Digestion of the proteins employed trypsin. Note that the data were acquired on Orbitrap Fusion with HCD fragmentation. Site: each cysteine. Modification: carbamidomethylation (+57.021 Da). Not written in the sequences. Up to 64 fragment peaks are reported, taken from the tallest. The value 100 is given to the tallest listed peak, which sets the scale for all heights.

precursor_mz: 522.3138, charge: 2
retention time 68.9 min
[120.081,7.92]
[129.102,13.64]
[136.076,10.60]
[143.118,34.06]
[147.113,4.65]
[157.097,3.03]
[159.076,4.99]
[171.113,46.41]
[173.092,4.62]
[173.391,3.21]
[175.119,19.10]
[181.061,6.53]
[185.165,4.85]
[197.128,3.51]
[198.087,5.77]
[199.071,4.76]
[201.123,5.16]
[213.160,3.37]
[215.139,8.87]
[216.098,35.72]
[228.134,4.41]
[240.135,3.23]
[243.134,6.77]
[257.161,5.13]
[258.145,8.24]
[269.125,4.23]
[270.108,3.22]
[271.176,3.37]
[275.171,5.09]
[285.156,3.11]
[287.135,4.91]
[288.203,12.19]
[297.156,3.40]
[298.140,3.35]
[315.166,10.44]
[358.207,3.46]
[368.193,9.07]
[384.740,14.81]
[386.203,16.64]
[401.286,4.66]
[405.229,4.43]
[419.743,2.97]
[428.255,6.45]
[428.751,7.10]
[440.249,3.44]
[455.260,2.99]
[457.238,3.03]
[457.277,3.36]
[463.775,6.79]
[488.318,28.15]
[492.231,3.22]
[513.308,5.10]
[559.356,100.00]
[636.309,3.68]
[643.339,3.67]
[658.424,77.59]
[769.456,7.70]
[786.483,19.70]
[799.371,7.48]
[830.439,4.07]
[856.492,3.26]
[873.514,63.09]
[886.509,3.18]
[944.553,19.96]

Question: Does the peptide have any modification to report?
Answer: No, none to report.

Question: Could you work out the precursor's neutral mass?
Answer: 1042.613 Da, which is the difference m/z − 1.00728 multiplied by 2.

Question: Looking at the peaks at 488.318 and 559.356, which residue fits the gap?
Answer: Gap 71.038: alanine (A), residue mass 71.037.

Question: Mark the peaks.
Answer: 143.12 is a2, 159.08 is int(AS), 171.11 is b2, 175.12 is y1, 198.09 is int(SQ-18), 201.12 is int(SI), 216.10 is int(SQ), 228.13 is int(QV), 240.14 is b3-18, 258.15 is b3, 269.13 is int(ASQ-18), 271.18 is y2-17, 287.14 is int(ASQ), 288.20 is y2, 297.16 is int(SQV-18), 315.17 is int(SQV), 358.21 is a4, 368.19 is b4-18, 384.74 is y7-18(2+), 386.20 is b4, 401.29 is y3, 428.26 is y8-18(2+), 428.75 is y8-17(2+), 463.78 is y9-18(2+), 488.32 is y4, 513.31 is parent-18(2+), 559.36 is y5, 643.34 is b7, 658.42 is y6, 769.46 is y7-17, 786.48 is y7, 856.49 is y8-17, 873.51 is y8, 944.55 is y9

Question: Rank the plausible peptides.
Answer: VASQVASILR - 0.99

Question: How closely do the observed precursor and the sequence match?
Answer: The expected m/z is 522.3140, making the error -0.4 ppm.